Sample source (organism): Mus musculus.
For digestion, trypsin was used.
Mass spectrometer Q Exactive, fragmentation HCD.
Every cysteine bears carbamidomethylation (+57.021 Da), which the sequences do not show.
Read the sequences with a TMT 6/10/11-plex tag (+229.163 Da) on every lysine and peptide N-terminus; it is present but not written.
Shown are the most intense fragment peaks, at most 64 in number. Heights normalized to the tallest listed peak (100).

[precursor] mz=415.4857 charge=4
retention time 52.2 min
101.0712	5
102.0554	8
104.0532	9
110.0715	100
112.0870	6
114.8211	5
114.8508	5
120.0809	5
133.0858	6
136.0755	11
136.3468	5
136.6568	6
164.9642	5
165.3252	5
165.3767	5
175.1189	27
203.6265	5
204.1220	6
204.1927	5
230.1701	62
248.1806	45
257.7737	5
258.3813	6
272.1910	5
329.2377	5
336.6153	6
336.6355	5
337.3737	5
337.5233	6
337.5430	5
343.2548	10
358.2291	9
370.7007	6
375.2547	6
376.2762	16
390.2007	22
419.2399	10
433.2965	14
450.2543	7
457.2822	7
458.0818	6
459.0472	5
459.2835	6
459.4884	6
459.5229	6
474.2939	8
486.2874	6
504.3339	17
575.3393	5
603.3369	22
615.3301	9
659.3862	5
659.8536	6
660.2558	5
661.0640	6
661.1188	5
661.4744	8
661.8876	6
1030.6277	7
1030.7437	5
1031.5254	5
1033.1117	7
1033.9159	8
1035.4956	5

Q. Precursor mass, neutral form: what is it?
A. Subtract 1.00728 from the m/z and multiply the result by 4: 1657.914 Da.

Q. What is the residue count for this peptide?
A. 9 residues.

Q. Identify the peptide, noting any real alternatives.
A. QQEMHKPFR
Assignment confidence: 0.98

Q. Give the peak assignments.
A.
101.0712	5 immonium Q
102.0554	8 immonium E
104.0532	9 immonium M
110.0715	100 immonium H
112.0870	6 immonium R-17
114.8211	5 ?
114.8508	5 ?
120.0809	5 immonium F
133.0858	6 ?
136.0755	11 ?
136.3468	5 ?
136.6568	6 ?
164.9642	5 ?
165.3252	5 ?
165.3767	5 ?
175.1189	27 y1
203.6265	5 ?
204.1220	6 ?
204.1927	5 ?
230.1701	62 cleaved tag
248.1806	45 ?
257.7737	5 ?
258.3813	6 ?
272.1910	5 ?
329.2377	5 ?
336.6153	6 ?
336.6355	5 ?
337.3737	5 ?
337.5233	6 ?
337.5430	5 ?
343.2548	10 ?
358.2291	9 b1
370.7007	6 ?
375.2547	6 ?
376.2762	16 ?
390.2007	22 ?
419.2399	10 y3
433.2965	14 ?
450.2543	7 ?
457.2822	7 y5^2+
458.0818	6 ?
459.0472	5 ?
459.2835	6 ?
459.4884	6 ?
459.5229	6 ?
474.2939	8 ?
486.2874	6 b2
504.3339	17 ?
575.3393	5 ?
603.3369	22 ?
615.3301	9 b3
659.3862	5 ?
659.8536	6 ?
660.2558	5 ?
661.0640	6 ?
661.1188	5 ?
661.4744	8 ?
661.8876	6 ?
1030.6277	7 ?
1030.7437	5 ?
1031.5254	5 ?
1033.1117	7 ?
1033.9159	8 ?
1035.4956	5 ?

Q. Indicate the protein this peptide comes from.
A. Rho GTPase-activating protein 21 (Arhgap21, Q6DFV3), residues 541 to 549.

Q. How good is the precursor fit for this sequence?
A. Taking 415.4855 as the calculated m/z, the error equals +0.5 ppm.

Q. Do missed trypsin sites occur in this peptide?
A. None present.